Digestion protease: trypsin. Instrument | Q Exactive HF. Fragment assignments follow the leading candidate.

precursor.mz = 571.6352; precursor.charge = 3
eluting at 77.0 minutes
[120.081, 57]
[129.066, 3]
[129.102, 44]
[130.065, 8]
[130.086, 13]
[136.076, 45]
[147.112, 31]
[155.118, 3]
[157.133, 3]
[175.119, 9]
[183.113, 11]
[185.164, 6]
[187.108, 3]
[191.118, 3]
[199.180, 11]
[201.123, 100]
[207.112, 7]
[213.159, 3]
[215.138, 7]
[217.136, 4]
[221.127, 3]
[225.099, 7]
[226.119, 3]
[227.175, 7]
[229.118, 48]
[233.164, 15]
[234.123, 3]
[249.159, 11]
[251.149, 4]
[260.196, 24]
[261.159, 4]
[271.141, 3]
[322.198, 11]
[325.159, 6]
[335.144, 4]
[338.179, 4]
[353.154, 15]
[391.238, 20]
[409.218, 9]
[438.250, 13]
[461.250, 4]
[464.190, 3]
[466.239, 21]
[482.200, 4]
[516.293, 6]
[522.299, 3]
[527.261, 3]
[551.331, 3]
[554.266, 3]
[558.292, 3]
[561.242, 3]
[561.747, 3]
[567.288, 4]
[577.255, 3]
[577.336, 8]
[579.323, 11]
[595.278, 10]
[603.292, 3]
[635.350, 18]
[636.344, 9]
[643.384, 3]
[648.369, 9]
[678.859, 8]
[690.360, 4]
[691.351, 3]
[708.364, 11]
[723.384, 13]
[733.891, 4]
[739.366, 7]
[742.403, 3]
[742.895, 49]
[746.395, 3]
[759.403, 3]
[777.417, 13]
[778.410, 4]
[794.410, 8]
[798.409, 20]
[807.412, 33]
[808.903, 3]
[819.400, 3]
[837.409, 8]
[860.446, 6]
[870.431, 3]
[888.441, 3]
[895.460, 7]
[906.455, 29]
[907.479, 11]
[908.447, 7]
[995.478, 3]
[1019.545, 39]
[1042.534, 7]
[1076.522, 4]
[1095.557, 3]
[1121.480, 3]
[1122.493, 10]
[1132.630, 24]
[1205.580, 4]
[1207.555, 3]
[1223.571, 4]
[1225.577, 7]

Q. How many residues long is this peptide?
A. 16 amino acid residues.

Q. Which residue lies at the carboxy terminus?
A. Lysine, symbol K.

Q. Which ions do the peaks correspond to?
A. int GA at 129.066, y(1)-18 at 129.102, y(1)-17 at 130.086, y(1) at 147.112, int SV at 187.108, int LL-28 at 199.180, a(2) at 201.123, int SH at 225.099, int LL at 227.175, b(2) at 229.118, int HL at 251.149, y(2) at 260.196, int SHL at 338.179, int GASH at 353.154, y(3) at 391.238, int ASHL at 409.218, y(5) at 577.336, b(12)-18^2 at 603.292, y(11)^2 at 635.350, y(6) at 648.369, y(12)^2 at 678.859, y(14)-18^2 at 733.891, y(14)^2 at 742.895, y(7)-18 at 759.403, y(7) at 777.417, y(15)-18^2 at 798.409, y(15)^2 at 807.412, y(8)-18 at 888.441, y(8) at 906.455, y(9) at 1019.545, y(10) at 1132.630, b(12)-18 at 1205.580, b(12) at 1223.571

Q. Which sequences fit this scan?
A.
1. VEGASHLLEEASVMLK: 99%